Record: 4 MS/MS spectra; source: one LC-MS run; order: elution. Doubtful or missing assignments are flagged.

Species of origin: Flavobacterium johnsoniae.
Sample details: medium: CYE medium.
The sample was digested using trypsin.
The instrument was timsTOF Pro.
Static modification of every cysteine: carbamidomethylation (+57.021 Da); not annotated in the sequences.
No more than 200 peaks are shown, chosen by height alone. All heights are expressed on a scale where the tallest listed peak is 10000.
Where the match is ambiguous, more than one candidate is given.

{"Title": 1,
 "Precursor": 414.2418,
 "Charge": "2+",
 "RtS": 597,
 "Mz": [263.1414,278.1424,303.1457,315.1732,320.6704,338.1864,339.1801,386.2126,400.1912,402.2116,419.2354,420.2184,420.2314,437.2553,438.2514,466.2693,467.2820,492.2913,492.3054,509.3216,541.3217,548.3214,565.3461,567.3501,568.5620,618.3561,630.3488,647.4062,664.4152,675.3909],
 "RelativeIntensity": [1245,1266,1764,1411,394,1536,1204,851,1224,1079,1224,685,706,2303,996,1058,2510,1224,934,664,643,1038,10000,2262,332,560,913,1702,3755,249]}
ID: none found

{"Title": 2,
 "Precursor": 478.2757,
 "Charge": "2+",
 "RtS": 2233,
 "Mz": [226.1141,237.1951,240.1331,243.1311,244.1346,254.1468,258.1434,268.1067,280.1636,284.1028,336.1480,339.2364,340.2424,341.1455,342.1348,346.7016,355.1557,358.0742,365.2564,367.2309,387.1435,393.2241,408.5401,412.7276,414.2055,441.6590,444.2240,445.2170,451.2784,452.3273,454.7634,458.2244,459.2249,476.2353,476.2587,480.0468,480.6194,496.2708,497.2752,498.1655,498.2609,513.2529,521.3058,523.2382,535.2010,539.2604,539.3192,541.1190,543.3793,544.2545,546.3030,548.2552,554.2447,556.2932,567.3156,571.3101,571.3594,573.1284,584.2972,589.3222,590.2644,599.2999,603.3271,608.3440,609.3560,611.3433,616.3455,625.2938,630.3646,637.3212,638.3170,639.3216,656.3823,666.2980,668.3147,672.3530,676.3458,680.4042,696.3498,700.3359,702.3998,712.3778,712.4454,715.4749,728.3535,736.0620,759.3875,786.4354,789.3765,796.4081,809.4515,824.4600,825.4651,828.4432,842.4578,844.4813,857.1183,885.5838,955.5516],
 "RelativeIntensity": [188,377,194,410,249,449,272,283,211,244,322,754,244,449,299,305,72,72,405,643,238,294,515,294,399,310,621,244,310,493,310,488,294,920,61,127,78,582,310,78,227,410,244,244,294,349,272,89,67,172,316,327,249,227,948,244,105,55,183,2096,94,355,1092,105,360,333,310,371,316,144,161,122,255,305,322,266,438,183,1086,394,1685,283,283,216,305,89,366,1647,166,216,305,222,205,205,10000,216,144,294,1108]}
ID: IGT[-18.0106]ILEAEK
Confidence: fairly confident
Chemical formula: C43H74N10O14; Monoisotopic mass: 954.5386 Da; Precursor mass error: -1.8 ppm; Bond coverage: 8 of 8
Marked peaks:
243.13 int LE
254.15 b3
258.14 y2-H2O
339.24 a4
340.24 a4+i
367.23 b4
393.22 y7(2+)
412.73 y8-H2O(2+)
458.22 y4-H2O
459.22 y4-H2O+i
476.24 y4
571.31 y5-H2O
589.32 y5
609.36 b6
680.40 b7
702.40 y6
809.45 b8
824.46 y8-H2O
825.47 y8-H2O+i
842.46 y8

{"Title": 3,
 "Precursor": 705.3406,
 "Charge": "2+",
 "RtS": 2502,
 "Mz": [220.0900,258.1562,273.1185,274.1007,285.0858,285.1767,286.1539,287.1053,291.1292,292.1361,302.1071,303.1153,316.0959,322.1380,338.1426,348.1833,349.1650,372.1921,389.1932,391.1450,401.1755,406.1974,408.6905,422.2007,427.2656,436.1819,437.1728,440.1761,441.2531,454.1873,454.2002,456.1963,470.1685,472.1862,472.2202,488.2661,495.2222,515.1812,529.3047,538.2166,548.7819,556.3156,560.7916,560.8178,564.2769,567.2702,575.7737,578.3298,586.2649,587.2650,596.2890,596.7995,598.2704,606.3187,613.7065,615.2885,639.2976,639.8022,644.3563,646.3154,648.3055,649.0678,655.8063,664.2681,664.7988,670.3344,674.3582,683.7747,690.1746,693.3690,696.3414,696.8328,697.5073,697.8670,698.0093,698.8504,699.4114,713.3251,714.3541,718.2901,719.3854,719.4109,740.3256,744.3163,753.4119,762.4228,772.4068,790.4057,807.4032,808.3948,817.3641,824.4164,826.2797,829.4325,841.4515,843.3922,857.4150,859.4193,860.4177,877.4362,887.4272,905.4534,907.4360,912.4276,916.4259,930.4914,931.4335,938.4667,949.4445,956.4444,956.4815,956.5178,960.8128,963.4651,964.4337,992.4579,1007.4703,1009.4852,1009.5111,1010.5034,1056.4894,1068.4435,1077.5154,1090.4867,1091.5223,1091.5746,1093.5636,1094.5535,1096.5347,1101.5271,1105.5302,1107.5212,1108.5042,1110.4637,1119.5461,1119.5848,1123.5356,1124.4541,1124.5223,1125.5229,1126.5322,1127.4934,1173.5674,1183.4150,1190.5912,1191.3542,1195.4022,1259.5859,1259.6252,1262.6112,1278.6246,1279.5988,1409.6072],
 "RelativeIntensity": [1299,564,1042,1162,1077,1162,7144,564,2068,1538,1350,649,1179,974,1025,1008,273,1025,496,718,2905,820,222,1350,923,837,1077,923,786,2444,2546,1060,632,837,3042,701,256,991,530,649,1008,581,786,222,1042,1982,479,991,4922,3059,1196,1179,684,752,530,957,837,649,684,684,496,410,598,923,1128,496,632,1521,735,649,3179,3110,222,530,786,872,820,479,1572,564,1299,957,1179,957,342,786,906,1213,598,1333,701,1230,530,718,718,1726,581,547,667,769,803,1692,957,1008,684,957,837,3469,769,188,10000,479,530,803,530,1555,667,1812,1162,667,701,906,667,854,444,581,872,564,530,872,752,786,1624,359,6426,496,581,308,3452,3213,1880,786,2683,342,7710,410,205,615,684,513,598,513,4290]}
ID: VWDANKELYASN
Confidence: confident
Chemical formula: C63H92N16O21; Monoisotopic mass: 1408.6623 Da; Precursor mass error: +3.1 ppm; Bond coverage: 11 of 11
Marked peaks:
220.09 y2
258.16 a2
273.12 y3-H2O
274.10 y3-NH3
286.15 b2
291.13 y3
322.14 int YAS
349.17 b6-NH3(2+)
401.18 b3
406.20 int ELY
422.20 b7(2+)
436.18 y4-H2O
437.17 y4-NH3
454.19 y4
454.20 b4-H2O
472.22 b4
567.27 y5
586.26 b5
587.27 b5+i
639.30 b11(2+)
639.80 b11(2+)+i
655.81 y11(2+)
696.34 precursor-H2O(2+)
696.83 precursor-NH3(2+)
714.35 b6
824.42 y7
843.39 b7
938.47 y8
956.48 b8
992.46 y9-NH3
1009.49 y9
1101.53 b9-H2O
1119.55 b9
1124.52 y10
1125.52 y10+i
1126.53 y10+2i
1173.57 b10-NH3
1190.59 b10
1259.63 b11-H2O

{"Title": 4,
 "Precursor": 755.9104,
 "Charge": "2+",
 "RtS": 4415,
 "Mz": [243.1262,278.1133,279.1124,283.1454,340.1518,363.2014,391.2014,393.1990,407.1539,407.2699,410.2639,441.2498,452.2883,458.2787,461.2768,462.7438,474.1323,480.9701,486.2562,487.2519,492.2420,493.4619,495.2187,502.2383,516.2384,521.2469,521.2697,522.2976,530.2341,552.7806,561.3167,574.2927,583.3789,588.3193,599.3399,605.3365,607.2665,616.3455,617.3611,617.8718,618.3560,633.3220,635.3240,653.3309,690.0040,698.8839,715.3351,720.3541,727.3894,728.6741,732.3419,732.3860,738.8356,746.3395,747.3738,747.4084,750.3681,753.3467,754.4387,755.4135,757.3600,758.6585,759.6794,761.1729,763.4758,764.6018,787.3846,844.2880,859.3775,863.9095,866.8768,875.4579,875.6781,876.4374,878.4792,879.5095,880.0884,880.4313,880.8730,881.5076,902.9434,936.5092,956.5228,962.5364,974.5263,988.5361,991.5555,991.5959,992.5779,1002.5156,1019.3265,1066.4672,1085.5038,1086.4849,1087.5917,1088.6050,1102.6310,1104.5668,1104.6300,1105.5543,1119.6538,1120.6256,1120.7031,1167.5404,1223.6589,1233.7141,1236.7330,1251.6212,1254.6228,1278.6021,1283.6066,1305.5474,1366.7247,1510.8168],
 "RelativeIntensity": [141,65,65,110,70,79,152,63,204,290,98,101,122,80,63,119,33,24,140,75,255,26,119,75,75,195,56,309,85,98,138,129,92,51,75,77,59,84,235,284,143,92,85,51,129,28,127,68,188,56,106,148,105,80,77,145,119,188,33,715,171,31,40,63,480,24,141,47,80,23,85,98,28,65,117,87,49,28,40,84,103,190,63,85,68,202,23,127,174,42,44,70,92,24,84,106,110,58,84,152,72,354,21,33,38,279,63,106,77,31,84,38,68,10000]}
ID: GGYLQ[+0.9840]IDKLDFIK
Confidence: confident
Chemical formula: C71H111N15O21; Monoisotopic mass: 1509.8079 Da; Precursor mass error: -1.1 ppm; Bond coverage: 11 of 12
Marked peaks:
278.11 b3
391.20 b4
407.27 y3
486.26 b9-H2O(2+)
502.24 b5-H2O
522.30 y4
552.78 b10(2+)
605.34 a6
617.36 y10(2+)
618.36 y5-NH3
633.32 b6
698.88 y11(2+)
727.39 y12(2+)
747.41 precursor-NH3(2+)
763.48 y6
876.44 b8
991.60 y8
1102.63 y9-H2O
1104.57 b10
1120.63 y9
1233.71 y10
1251.62 b11
1510.82 precursor